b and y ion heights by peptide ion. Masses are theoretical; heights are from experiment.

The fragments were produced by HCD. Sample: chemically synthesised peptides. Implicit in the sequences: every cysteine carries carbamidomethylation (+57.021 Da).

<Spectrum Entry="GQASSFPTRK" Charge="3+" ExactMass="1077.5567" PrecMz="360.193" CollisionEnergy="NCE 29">
<ions>
  <peak productMz="822.447" intensity="4" ion="y7"/>
  <peak productMz="735.415" intensity="13" ion="y6"/>
  <peak productMz="648.383" intensity="17" ion="y5"/>
  <peak productMz="501.314" intensity="100" ion="y4"/>
  <peak productMz="447.246" intensity="5" ion="y8²⁺"/>
  <peak productMz="411.727" intensity="7" ion="y7²⁺"/>
  <peak productMz="404.262" intensity="11" ion="y3"/>
  <peak productMz="368.211" intensity="3" ion="y6²⁺"/>
  <peak productMz="324.695" intensity="10" ion="y5²⁺"/>
  <peak productMz="303.214" intensity="2" ion="y2"/>
  <peak productMz="257.124" intensity="2" ion="b3"/>
  <peak productMz="251.161" intensity="20" ion="y4²⁺"/>
  <peak productMz="186.087" intensity="17" ion="b2"/>
  <peak productMz="147.113" intensity="2" ion="y1"/>
</ions>
</Spectrum>

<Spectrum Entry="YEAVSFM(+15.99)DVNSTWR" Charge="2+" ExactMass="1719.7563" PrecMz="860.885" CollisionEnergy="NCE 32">
<ions>
  <peak productMz="1428.658" intensity="7" ion="y12"/>
  <peak productMz="1357.620" intensity="10" ion="y11"/>
  <peak productMz="1259.525" intensity="7" ion="b11"/>
  <peak productMz="1258.552" intensity="57" ion="y10"/>
  <peak productMz="1171.520" intensity="20" ion="y9"/>
  <peak productMz="1024.452" intensity="24" ion="y8"/>
  <peak productMz="877.416" intensity="28" ion="y7"/>
  <peak productMz="762.389" intensity="32" ion="y6"/>
  <peak productMz="663.321" intensity="25" ion="y5"/>
  <peak productMz="549.278" intensity="7" ion="y4"/>
  <peak productMz="462.246" intensity="5" ion="y3"/>
  <peak productMz="364.150" intensity="82" ion="b3"/>
  <peak productMz="361.198" intensity="9" ion="y2"/>
  <peak productMz="293.113" intensity="100" ion="b2"/>
  <peak productMz="175.119" intensity="13" ion="y1"/>
</ions>
</Spectrum>

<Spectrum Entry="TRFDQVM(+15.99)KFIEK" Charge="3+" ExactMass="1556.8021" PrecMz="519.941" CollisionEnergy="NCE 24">
<ions>
  <peak productMz="894.414" intensity="11" ion="b7"/>
  <peak productMz="811.438" intensity="21" ion="y6"/>
  <peak productMz="747.378" intensity="16" ion="b6"/>
  <peak productMz="706.356" intensity="35" ion="b11²⁺"/>
  <peak productMz="664.403" intensity="15" ion="y5"/>
  <peak productMz="648.310" intensity="32" ion="b5"/>
  <peak productMz="641.834" intensity="22" ion="b10²⁺"/>
  <peak productMz="536.308" intensity="15" ion="y4"/>
  <peak productMz="519.786" intensity="100" ion="y8²⁺"/>
  <peak productMz="511.758" intensity="7" ion="b8²⁺"/>
  <peak productMz="455.757" intensity="6" ion="y7²⁺"/>
  <peak productMz="447.711" intensity="5" ion="b7²⁺"/>
  <peak productMz="406.223" intensity="7" ion="y6²⁺"/>
  <peak productMz="324.659" intensity="6" ion="b5²⁺"/>
  <peak productMz="147.113" intensity="28" ion="y1"/>
</ions>
</Spectrum>

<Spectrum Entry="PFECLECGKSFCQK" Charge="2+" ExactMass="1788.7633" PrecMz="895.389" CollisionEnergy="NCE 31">
<ions>
  <peak productMz="1545.649" intensity="31" ion="y12"/>
  <peak productMz="1416.607" intensity="52" ion="y11"/>
  <peak productMz="1355.576" intensity="10" ion="b11"/>
  <peak productMz="1256.576" intensity="57" ion="y10"/>
  <peak productMz="1143.492" intensity="100" ion="y9"/>
  <peak productMz="1121.475" intensity="9" ion="b9"/>
  <peak productMz="1014.450" intensity="94" ion="y8"/>
  <peak productMz="936.359" intensity="9" ion="b7"/>
  <peak productMz="854.419" intensity="62" ion="y7"/>
  <peak productMz="846.863" intensity="59" ion="y13²⁺"/>
  <peak productMz="797.397" intensity="17" ion="y6"/>
  <peak productMz="776.328" intensity="41" ion="b6"/>
  <peak productMz="773.328" intensity="44" ion="y12²⁺"/>
  <peak productMz="708.807" intensity="41" ion="y11²⁺"/>
  <peak productMz="669.302" intensity="78" ion="y5"/>
  <peak productMz="647.286" intensity="29" ion="b5"/>
  <peak productMz="582.270" intensity="31" ion="y4"/>
  <peak productMz="534.202" intensity="76" ion="b4"/>
  <peak productMz="435.202" intensity="55" ion="y3"/>
  <peak productMz="374.171" intensity="88" ion="b3"/>
  <peak productMz="275.171" intensity="11" ion="y2"/>
  <peak productMz="245.128" intensity="99" ion="b2"/>
  <peak productMz="147.113" intensity="9" ion="y1"/>
</ions>
</Spectrum>

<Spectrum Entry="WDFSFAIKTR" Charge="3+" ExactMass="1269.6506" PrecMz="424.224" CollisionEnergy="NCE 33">
<ions>
  <peak productMz="969.552" intensity="1" ion="y8"/>
  <peak productMz="822.483" intensity="72" ion="y7"/>
  <peak productMz="735.451" intensity="48" ion="y6"/>
  <peak productMz="588.383" intensity="100" ion="y5"/>
  <peak productMz="542.793" intensity="24" ion="y9²⁺"/>
  <peak productMz="517.346" intensity="80" ion="y4"/>
  <peak productMz="485.279" intensity="18" ion="y8²⁺"/>
  <peak productMz="411.745" intensity="41" ion="y7²⁺"/>
  <peak productMz="404.262" intensity="93" ion="y3"/>
  <peak productMz="368.229" intensity="31" ion="y6²⁺"/>
  <peak productMz="302.114" intensity="6" ion="b2"/>
  <peak productMz="294.695" intensity="19" ion="y5²⁺"/>
  <peak productMz="276.167" intensity="36" ion="y2"/>
  <peak productMz="259.176" intensity="10" ion="y4²⁺"/>
  <peak productMz="202.634" intensity="4" ion="y3²⁺"/>
  <peak productMz="175.119" intensity="24" ion="y1"/>
</ions>
</Spectrum>

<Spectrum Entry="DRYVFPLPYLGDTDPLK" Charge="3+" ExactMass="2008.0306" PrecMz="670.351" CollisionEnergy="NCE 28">
<ions>
  <peak productMz="1328.710" intensity="1" ion="y12"/>
  <peak productMz="1231.657" intensity="2" ion="y11"/>
  <peak productMz="1151.588" intensity="14" ion="b9"/>
  <peak productMz="1118.573" intensity="67" ion="y10"/>
  <peak productMz="1021.520" intensity="20" ion="y9"/>
  <peak productMz="891.472" intensity="100" ion="b7"/>
  <peak productMz="875.428" intensity="1" ion="b15²⁺"/>
  <peak productMz="858.457" intensity="38" ion="y8"/>
  <peak productMz="778.388" intensity="3" ion="b6"/>
  <peak productMz="745.373" intensity="62" ion="y7"/>
  <peak productMz="688.351" intensity="7" ion="y6"/>
  <peak productMz="681.336" intensity="88" ion="b5"/>
  <peak productMz="661.351" intensity="1" ion="b11²⁺"/>
  <peak productMz="616.332" intensity="1" ion="y11²⁺"/>
  <peak productMz="576.298" intensity="2" ion="b9²⁺"/>
  <peak productMz="573.324" intensity="12" ion="y5"/>
  <peak productMz="559.790" intensity="60" ion="y10²⁺"/>
  <peak productMz="534.267" intensity="14" ion="b4"/>
  <peak productMz="511.264" intensity="1" ion="y9²⁺"/>
  <peak productMz="494.766" intensity="13" ion="b8²⁺"/>
  <peak productMz="472.277" intensity="2" ion="y4"/>
  <peak productMz="446.240" intensity="7" ion="b7²⁺"/>
  <peak productMz="435.199" intensity="1" ion="b3"/>
  <peak productMz="429.732" intensity="2" ion="y8²⁺"/>
  <peak productMz="389.698" intensity="30" ion="b6²⁺"/>
  <peak productMz="357.250" intensity="26" ion="y3"/>
  <peak productMz="341.171" intensity="9" ion="b5²⁺"/>
  <peak productMz="260.197" intensity="1" ion="y2"/>
  <peak productMz="147.113" intensity="5" ion="y1"/>
</ions>
</Spectrum>

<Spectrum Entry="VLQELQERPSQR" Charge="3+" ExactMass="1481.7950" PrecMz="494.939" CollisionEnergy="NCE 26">
<ions>
  <peak productMz="692.371" intensity="24" ion="y11²⁺"/>
  <peak productMz="643.363" intensity="1" ion="y5"/>
  <peak productMz="635.829" intensity="100" ion="y10²⁺"/>
  <peak productMz="571.799" intensity="24" ion="y9²⁺"/>
  <peak productMz="507.278" intensity="7" ion="y8²⁺"/>
  <peak productMz="498.777" intensity="1" ion="b8²⁺"/>
  <peak productMz="487.262" intensity="1" ion="y4"/>
  <peak productMz="470.261" intensity="1" ion="b4"/>
  <peak productMz="450.736" intensity="4" ion="y7²⁺"/>
  <peak productMz="386.707" intensity="2" ion="y6²⁺"/>
  <peak productMz="341.218" intensity="2" ion="b3"/>
  <peak productMz="322.185" intensity="1" ion="y5²⁺"/>
  <peak productMz="213.160" intensity="9" ion="b2"/>
  <peak productMz="175.119" intensity="1" ion="y1"/>
</ions>
</Spectrum>

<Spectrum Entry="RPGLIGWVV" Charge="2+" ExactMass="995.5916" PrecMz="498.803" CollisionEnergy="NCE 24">
<ions>
  <peak productMz="879.520" intensity="54" ion="b8"/>
  <peak productMz="780.452" intensity="100" ion="b7"/>
  <peak productMz="594.372" intensity="12" ion="b6"/>
  <peak productMz="573.340" intensity="1" ion="y5"/>
  <peak productMz="537.351" intensity="8" ion="b5"/>
  <peak productMz="440.264" intensity="34" ion="b8²⁺"/>
  <peak productMz="424.267" intensity="4" ion="b4"/>
  <peak productMz="390.729" intensity="58" ion="b7²⁺"/>
  <peak productMz="254.161" intensity="2" ion="b2"/>
  <peak productMz="217.155" intensity="28" ion="y2"/>
  <peak productMz="118.086" intensity="24" ion="y1"/>
</ions>
</Spectrum>

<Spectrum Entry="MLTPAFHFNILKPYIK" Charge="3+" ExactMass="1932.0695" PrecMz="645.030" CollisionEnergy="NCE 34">
<ions>
  <peak productMz="1419.815" intensity="9" ion="y11"/>
  <peak productMz="1272.746" intensity="19" ion="y10"/>
  <peak productMz="1135.687" intensity="24" ion="y9"/>
  <peak productMz="988.619" intensity="18" ion="y8"/>
  <peak productMz="844.980" intensity="38" ion="y14²⁺"/>
  <peak productMz="794.456" intensity="70" ion="y13²⁺"/>
  <peak productMz="761.492" intensity="17" ion="y6"/>
  <peak productMz="745.930" intensity="18" ion="y12²⁺"/>
  <peak productMz="710.411" intensity="19" ion="y11²⁺"/>
  <peak productMz="648.408" intensity="20" ion="y5"/>
  <peak productMz="636.877" intensity="34" ion="y10²⁺"/>
  <peak productMz="520.313" intensity="100" ion="y4"/>
  <peak productMz="346.180" intensity="27" ion="b3"/>
  <peak productMz="260.197" intensity="90" ion="y2"/>
  <peak productMz="245.132" intensity="76" ion="b2"/>
  <peak productMz="147.113" intensity="84" ion="y1"/>
</ions>
</Spectrum>

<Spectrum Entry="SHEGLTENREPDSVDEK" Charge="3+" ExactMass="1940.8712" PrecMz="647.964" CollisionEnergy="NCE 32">
<ions>
  <peak productMz="1153.523" intensity="2" ion="b10"/>
  <peak productMz="918.405" intensity="2" ion="y8"/>
  <peak productMz="898.390" intensity="3" ion="b16²⁺"/>
  <peak productMz="859.397" intensity="62" ion="y15²⁺"/>
  <peak productMz="833.869" intensity="26" ion="b15²⁺"/>
  <peak productMz="794.876" intensity="44" ion="y14²⁺"/>
  <peak productMz="789.362" intensity="7" ion="y7"/>
  <peak productMz="776.355" intensity="2" ion="b14²⁺"/>
  <peak productMz="766.365" intensity="3" ion="y13²⁺"/>
  <peak productMz="754.337" intensity="2" ion="b7"/>
  <peak productMz="726.821" intensity="9" ion="b13²⁺"/>
  <peak productMz="709.823" intensity="8" ion="y12²⁺"/>
  <peak productMz="683.305" intensity="10" ion="b12²⁺"/>
  <peak productMz="659.299" intensity="3" ion="y11²⁺"/>
  <peak productMz="625.294" intensity="2" ion="b6"/>
  <peak productMz="594.778" intensity="10" ion="y10²⁺"/>
  <peak productMz="577.283" intensity="17" ion="y5"/>
  <peak productMz="524.246" intensity="8" ion="b5"/>
  <peak productMz="490.251" intensity="1" ion="y4"/>
  <peak productMz="411.162" intensity="6" ion="b4"/>
  <peak productMz="395.185" intensity="1" ion="y7²⁺"/>
  <peak productMz="391.182" intensity="14" ion="y3"/>
  <peak productMz="354.141" intensity="31" ion="b3"/>
  <peak productMz="276.155" intensity="37" ion="y2"/>
  <peak productMz="225.098" intensity="100" ion="b2"/>
  <peak productMz="147.113" intensity="18" ion="y1"/>
</ions>
</Spectrum>

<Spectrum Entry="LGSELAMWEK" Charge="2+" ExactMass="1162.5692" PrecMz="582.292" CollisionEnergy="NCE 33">
<ions>
  <peak productMz="1050.492" intensity="78" ion="y9"/>
  <peak productMz="993.471" intensity="42" ion="y8"/>
  <peak productMz="906.439" intensity="13" ion="y7"/>
  <peak productMz="777.396" intensity="70" ion="y6"/>
  <peak productMz="664.312" intensity="88" ion="y5"/>
  <peak productMz="593.275" intensity="38" ion="y4"/>
  <peak productMz="462.235" intensity="55" ion="y3"/>
  <peak productMz="387.187" intensity="13" ion="b4"/>
  <peak productMz="276.155" intensity="21" ion="y2"/>
  <peak productMz="258.145" intensity="48" ion="b3"/>
  <peak productMz="171.113" intensity="96" ion="b2"/>
  <peak productMz="147.113" intensity="100" ion="y1"/>
</ions>
</Spectrum>